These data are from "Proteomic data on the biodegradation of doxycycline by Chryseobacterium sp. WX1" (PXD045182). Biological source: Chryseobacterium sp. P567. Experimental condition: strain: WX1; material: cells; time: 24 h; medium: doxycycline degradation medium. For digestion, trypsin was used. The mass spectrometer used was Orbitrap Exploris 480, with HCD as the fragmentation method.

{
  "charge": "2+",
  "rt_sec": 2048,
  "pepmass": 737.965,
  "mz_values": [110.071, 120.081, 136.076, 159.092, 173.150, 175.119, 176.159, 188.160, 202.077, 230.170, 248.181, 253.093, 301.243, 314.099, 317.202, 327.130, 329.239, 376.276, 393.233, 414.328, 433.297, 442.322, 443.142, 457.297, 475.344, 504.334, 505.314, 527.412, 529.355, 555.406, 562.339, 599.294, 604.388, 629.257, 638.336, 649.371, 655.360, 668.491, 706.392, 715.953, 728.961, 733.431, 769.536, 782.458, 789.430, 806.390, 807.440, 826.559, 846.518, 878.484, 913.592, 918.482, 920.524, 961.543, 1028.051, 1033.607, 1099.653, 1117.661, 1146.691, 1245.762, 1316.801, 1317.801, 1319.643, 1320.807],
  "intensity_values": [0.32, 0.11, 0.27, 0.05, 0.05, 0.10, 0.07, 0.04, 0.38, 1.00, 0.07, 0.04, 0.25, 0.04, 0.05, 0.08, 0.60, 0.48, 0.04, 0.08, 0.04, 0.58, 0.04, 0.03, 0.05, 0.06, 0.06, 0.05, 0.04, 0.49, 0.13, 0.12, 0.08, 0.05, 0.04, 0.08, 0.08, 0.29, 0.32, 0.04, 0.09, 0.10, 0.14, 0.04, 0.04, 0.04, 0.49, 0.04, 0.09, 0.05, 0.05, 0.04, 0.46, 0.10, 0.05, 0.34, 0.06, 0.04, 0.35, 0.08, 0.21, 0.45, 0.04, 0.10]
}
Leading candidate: [TMT6plex]-VIILTGSGEK[TMT6plex]
Certainty: fairly confident
Runners-up: [TMT6plex]-VLIITGSGEK[TMT6plex] (doubtful)
The sequence fits with Ile and with Leu.
Mods: a TMT 6/10/11-plex tag on the N-terminus and a TMT 6/10/11-plex tag on K10
Elemental formula: C61[13C]8H121N13[15N]2O19
Monoisotopic mass: 1473.9172 Da
Explained intensity: 63%
Backbone bonds with an ion: 9 of 9
Observed mass: 1473.915 Da
Residues whose order the peaks leave open: none
Fragment annotation (top candidate):
230.17 → intact tag
329.24 → b1+
442.32 → b2+
555.41 → b3+
807.44 → y6+
376.28 → y1+
920.52 → y7+
1146.69 → y9+
1033.61 → y8+
706.39 → y5+
668.49 → b4+
301.24 → a1+
769.54 → b5+
562.34 → y3+
728.96 → precursor-H2O++
649.37 → y4+
414.33 → a2+
505.31 → y2+
1099.65 → b9+
913.59 → b7+
527.41 → a3+
826.56 → b6+
789.43 → y6-H2O+